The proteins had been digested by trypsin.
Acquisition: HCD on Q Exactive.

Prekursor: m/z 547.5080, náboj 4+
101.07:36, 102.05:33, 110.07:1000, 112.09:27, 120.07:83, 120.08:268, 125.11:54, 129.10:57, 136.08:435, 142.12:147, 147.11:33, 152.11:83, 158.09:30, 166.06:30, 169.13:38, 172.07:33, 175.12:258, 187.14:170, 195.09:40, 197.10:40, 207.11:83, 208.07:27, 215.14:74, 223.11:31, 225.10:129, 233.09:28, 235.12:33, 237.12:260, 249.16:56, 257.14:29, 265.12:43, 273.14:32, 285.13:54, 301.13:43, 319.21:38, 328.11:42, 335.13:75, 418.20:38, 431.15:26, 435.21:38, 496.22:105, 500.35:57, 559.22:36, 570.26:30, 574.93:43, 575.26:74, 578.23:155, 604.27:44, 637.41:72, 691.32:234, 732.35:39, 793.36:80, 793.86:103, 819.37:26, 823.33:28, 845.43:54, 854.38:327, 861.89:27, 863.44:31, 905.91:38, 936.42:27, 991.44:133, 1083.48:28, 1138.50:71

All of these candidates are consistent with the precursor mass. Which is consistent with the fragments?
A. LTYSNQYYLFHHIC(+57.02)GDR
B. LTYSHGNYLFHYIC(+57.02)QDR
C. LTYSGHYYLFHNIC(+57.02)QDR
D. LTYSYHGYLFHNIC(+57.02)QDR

B, that is, LTYSHGNYLFHYIC(+57.02)QDR. A count of matched b and y ions gives 4 for A, 13 for B, 7 for C and 7 for D.

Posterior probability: 99%
Interpreted peaks: {"imm(Q)": 101.07, "imm(H)": 110.07, "imm(R-NH3)": 112.09, "imm(F)": 120.08, "imm(Y)": 136.08, "y1-NH3": 158.09, "internal-GN": 172.07, "y1": 175.12, "a2": 187.14, "internal-HG": 195.09, "internal-SH-CO": 197.10, "b2": 215.14, "internal-SH": 225.10, "internal-TY-CO": 237.12, "internal-FH-CO": 257.14, "internal-TY": 265.12, "internal-HY-CO": 273.14, "internal-FH": 285.13, "internal-HY": 301.13, "internal-GNY": 335.13, "y3": 418.20, "y7++": 496.22, "y13+++": 574.93, "y13+++ isotope": 575.26, "y4": 578.23, "y5": 691.32, "y12++": 793.36, "y12++ isotope": 793.86, "y6": 854.38, "y13++": 861.89, "b8": 936.42, "y7": 991.44, "y8": 1138.50}